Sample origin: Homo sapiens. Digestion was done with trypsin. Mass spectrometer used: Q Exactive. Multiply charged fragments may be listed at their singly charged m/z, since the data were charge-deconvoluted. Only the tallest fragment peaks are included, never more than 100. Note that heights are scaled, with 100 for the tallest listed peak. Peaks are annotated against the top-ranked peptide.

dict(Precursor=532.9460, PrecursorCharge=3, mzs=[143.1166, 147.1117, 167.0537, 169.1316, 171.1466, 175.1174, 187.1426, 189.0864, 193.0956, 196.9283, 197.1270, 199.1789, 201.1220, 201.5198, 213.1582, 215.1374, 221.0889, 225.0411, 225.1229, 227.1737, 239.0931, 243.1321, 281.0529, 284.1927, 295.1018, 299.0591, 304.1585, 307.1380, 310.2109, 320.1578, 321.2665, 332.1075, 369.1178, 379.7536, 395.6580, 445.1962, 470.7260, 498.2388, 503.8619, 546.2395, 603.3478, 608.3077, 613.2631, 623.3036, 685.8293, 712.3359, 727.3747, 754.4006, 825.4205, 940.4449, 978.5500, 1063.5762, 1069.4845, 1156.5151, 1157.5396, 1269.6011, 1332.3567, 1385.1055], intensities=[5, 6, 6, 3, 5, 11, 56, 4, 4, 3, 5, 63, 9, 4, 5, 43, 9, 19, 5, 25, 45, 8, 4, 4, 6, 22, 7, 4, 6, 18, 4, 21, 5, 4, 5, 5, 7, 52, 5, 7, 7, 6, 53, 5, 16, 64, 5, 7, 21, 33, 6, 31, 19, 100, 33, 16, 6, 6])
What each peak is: 175.1174 y1 | 304.1585 y2 | 498.2388 y4 | 613.2631 y5 | 307.1380 y5 2+ | 712.3359 y6 | 825.4205 y7 | 940.4449 y8 | 470.7260 y8 2+ | 1069.4845 y9 | 1156.5151 y10 | 1269.6011 y11 | 685.8293 y12 2+ | 227.1737 b2 | 310.2109 b3-H2O | 754.4006 b7-H2O | 199.1789 a2 | 187.1426 internal-LT-CO | 197.1270 internal-LT-H2O | 201.1220 internal-LS | 213.1582 internal-IV | 215.1374 internal-LT | 332.1075 internal-SED
Proposed sequence: ILTLSEDIVDGHER
How sure: 99%
Alternatives: none
Precursor error: +0.4 ppm
Intensity explained: 67%
Backbone bonds with an ion: 11 of 13
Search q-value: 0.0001
Protein match: Histone acetyltransferase KAT5 (KAT5, Q92993)
Location: 473-486
Protein's organism: Homo sapiens
Measured neutral mass: 1595.816 Da
Order not shown by the fragments: G11-H12